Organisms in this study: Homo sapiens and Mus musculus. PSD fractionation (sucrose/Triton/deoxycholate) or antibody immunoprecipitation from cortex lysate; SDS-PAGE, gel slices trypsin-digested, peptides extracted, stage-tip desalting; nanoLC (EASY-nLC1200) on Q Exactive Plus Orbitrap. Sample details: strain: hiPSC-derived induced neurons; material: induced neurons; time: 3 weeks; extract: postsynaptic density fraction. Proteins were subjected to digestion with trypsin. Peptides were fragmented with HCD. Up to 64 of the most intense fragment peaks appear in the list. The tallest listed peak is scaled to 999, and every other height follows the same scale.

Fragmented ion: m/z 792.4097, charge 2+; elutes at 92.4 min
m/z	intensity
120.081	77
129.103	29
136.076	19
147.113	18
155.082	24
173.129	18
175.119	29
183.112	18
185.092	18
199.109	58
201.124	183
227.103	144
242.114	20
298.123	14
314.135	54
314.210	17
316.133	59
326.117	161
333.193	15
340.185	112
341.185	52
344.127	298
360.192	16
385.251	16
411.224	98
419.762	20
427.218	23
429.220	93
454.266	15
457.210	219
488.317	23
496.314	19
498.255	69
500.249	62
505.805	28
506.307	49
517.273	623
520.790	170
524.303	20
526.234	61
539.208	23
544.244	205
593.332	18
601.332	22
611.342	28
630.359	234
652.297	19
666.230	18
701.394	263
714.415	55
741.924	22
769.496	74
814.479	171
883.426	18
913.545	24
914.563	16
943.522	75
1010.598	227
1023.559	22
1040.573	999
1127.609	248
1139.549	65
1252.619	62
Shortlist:
- C[Pyro-carbamidomethyl]SILSPELALPTGSR [moderate]
Matched peaks:
175.119 y1
517.273 y5
630.359 y6
701.394 y7
814.479 y8
943.522 y9
1040.573 y10
520.790 y10++
1127.609 y11
344.127 b3
457.210 b4
544.244 b5
883.426 b8
500.249 y5-NH3
326.117 b3-H2O
526.234 b5-H2O
316.133 a3
429.220 a4
173.129 int(SI-CO)
183.112 int(SI-H2O)
185.092 int(SP)
199.109 int(PT)
201.124 int(SI)
227.103 int(PE)
314.135 int(SPE)
314.210 int(SIL)
340.185 int(PEL)
411.224 int(PELA)
427.218 int(LSPE)